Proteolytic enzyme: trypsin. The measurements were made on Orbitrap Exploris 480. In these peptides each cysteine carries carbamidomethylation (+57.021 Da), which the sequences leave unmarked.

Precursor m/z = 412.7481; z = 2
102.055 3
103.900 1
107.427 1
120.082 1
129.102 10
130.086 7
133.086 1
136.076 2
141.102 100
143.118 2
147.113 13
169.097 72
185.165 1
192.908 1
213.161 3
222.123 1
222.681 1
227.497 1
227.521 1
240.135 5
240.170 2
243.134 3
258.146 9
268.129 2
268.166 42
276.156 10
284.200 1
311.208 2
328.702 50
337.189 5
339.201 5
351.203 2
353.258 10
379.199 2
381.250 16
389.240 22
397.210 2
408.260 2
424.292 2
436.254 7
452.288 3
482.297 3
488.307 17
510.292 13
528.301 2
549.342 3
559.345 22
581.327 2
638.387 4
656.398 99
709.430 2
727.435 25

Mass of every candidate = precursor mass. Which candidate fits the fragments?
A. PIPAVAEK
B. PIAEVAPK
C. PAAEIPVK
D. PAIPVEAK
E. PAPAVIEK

Candidate E, PAPAVIEK. The matched b and y ions number 4 for A, 4 for B, 6 for C, 5 for D and 12 for E.

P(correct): 0.99
Peaks accounted for: 102.055 -> immonium E, 129.102 -> y1-18, 130.086 -> y1-17, 141.102 -> a2, 147.113 -> y1, 169.097 -> b2, 185.165 -> internal VI-28, 213.161 -> internal VI, 240.135 -> internal APA, 243.134 -> internal IE, 258.146 -> y2-18, 268.166 -> internal PAV, 276.156 -> y2, 328.702 -> y6^2, 337.189 -> b4, 339.201 -> internal APAV, 381.250 -> internal PAVI, 389.240 -> y3, 408.260 -> a5, 436.254 -> b5, 488.307 -> y4, 510.292 -> internal PAVIE, 549.342 -> b6, 559.345 -> y5, 638.387 -> y6-18, 656.398 -> y6, 709.430 -> y7-18, 727.435 -> y7